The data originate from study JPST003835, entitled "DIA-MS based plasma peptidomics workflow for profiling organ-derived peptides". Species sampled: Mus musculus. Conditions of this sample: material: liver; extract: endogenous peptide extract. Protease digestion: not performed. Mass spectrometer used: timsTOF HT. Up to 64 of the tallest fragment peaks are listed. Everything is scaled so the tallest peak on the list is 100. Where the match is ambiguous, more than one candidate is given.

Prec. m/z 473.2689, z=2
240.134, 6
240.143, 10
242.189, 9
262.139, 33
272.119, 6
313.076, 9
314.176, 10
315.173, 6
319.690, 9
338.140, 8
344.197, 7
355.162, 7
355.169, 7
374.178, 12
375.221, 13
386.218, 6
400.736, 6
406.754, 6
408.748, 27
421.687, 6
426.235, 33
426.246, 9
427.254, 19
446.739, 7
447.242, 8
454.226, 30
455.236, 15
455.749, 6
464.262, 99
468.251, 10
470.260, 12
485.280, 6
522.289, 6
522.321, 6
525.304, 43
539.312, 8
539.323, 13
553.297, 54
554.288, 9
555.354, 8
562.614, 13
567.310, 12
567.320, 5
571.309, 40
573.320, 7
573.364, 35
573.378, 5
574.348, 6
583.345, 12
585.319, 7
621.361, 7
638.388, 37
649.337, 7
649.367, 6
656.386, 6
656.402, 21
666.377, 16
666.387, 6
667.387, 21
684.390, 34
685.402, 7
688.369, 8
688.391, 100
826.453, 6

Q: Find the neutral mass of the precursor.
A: Neutral mass = 2 × (m/z − 1.00728) = 944.523 Da.

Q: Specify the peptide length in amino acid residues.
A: Its length is 8 residues.

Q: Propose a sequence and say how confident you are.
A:
1) EKDVVIKD [99%]

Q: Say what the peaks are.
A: {"240.134": "b2-H2O", "242.189": "int IK", "262.139": "y2", "355.162": "b3-H2O", "375.221": "y3", "406.754": "b7++", "408.748": "y7++", "427.254": "int DVVI", "454.226": "b4-H2O", "464.262": "parent-H2O++", "553.297": "b5-H2O", "554.288": "b5-NH3", "555.354": "y5-H2O", "571.309": "b5", "573.364": "y5", "656.402": "a6", "666.387": "b6-H2O", "684.390": "b6", "688.391": "y6"}